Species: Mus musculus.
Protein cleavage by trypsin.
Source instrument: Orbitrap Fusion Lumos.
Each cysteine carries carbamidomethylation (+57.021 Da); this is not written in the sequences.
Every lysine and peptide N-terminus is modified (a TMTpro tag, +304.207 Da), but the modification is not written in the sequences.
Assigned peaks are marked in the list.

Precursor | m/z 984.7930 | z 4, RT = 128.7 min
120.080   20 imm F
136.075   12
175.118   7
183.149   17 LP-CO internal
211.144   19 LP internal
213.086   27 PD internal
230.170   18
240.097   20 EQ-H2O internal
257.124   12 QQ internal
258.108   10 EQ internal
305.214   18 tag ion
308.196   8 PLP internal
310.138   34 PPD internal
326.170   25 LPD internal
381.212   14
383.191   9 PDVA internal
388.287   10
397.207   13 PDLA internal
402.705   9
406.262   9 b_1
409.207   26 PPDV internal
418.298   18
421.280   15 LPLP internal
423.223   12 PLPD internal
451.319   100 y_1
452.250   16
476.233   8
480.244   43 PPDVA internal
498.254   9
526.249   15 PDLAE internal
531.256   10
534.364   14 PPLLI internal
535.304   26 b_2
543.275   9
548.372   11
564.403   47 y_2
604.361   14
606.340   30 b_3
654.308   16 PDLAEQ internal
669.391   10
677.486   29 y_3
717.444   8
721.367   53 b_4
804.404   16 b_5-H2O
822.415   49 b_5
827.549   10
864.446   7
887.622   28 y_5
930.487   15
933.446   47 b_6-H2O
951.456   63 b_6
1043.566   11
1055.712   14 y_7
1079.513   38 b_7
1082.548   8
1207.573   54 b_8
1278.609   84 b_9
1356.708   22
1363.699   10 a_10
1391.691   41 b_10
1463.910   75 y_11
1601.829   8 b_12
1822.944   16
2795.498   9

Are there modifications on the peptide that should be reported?
No modification to report.

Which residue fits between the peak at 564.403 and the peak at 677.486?
Between the peaks lies a gap of 113.083, matching leucine or isoleucine (L/I), for which the residue mass is 113.084.

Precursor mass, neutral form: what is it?
The value is 3935.143 Da, the product of (m/z − 1.00728) and 4.

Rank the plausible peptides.
TEADTEQQALPLPDLAEQFAPPDVAPPLLIK - secure, 99%

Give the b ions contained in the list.
b1, b2, b3, b4, b5, b6, b7, b8, b9, b10 and b12.

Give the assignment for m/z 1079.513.
The peak at m/z 1079.513 is b_7: the first 7 residues (TEADTEQ), charge 1+.

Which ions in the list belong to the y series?
y1, y2, y3, y5, y7 and y11.